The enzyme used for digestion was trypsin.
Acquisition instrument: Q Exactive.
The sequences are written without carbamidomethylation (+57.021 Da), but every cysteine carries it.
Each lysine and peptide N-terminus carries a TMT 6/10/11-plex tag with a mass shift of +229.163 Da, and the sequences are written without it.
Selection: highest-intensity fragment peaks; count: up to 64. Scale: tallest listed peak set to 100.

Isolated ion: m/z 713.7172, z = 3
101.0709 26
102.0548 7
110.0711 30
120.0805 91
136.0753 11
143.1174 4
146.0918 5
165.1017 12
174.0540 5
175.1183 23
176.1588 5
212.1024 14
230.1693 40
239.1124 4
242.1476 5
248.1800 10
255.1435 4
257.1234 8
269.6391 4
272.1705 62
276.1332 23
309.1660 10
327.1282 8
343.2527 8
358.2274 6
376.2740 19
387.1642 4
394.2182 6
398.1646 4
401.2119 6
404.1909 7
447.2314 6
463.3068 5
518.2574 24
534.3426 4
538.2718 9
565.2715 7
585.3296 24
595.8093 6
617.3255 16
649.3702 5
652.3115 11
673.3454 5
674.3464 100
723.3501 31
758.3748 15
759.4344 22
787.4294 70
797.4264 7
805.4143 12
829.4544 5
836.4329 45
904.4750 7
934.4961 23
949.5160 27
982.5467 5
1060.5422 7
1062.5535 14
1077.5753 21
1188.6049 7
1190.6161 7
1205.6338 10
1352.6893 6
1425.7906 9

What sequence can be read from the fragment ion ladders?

From precursor m/z 713.7172 and charge 3+, the neutral mass comes to 2138.130 Da.

Reading from the C-terminal end, the y series starts at water plus a proton (19.018):
y1 175.1183: +156.1005 = R
y2 272.1705: +97.0522 = P
y3 401.2119: +129.0414 = E
y4 538.2718: +137.0599 = H
y5 652.3115: +114.0397 = N
y6 723.3501: +71.0386 = A
y7 836.4329: +113.0828 = L/I
y8 949.5160: +113.0831 = L/I
y9 1077.5753: +128.0593 = Q
y10 1205.6338: +128.0585 = Q
y11 1352.6893: +147.0555 = F
Final y -> MH+: 786.45 = a stretch of undetermined residues

b-ion ladder, read starting at the N-terminus, from a single proton (1.007):
b(n) 358.2274: +357.2201 = a gap, perhaps Q, or A + G, after taking off the terminal +229.16
b(n) 518.2574: +160.0300 = C(+57.02)
b(n) 617.3255: +99.0681 = V
b(n) 674.3464: +57.0209 = G
b(n) 787.4294: +113.0830 = L/I
b(n) 934.4961: +147.0667 = F
b(n) 1062.5535: +128.0574 = Q
b(n) 1190.6161: +128.0626 = Q

Result: [357.2201]CVGLFQQLLANHEPR, incomplete where a mass is shown. Read L as L or I.

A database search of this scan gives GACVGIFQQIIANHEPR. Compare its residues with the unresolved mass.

- [TMT6plex]-GA: calculated 357.222, observed 357.2201
The peptide's calculated mass is 2138.126 Da.

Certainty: very high, 99%
Annotation:
| m/z | ion |
|---|---|
| 101.07 | immonium Q |
| 102.05 | immonium E |
| 110.07 | immonium H |
| 120.08 | immonium F |
| 175.12 | y1 |
| 230.17 | tag ion |
| 242.15 | int. QI |
| 255.14 | y2-NH3 |
| 257.12 | int. QQ |
| 269.64 | y4^2 |
| 272.17 | y2 |
| 276.13 | int. FQ |
| 358.23 | b2 |
| 401.21 | y3 |
| 404.19 | int. FQQ |
| 518.26 | b3 |
| 538.27 | y4 |
| 617.33 | b4 |
| 652.31 | y5 |
| 674.35 | b5 |
| 723.35 | y6 |
| 759.43 | a6 |
| 787.43 | b6 |
| 836.43 | y7 |
| 934.50 | b7 |
| 949.52 | y8 |
| 1060.54 | y9-NH3 |
| 1062.55 | b8 |
| 1077.58 | y9 |
| 1188.60 | y10-NH3 |
| 1190.62 | b9 |
| 1205.63 | y10 |
| 1352.69 | y11 |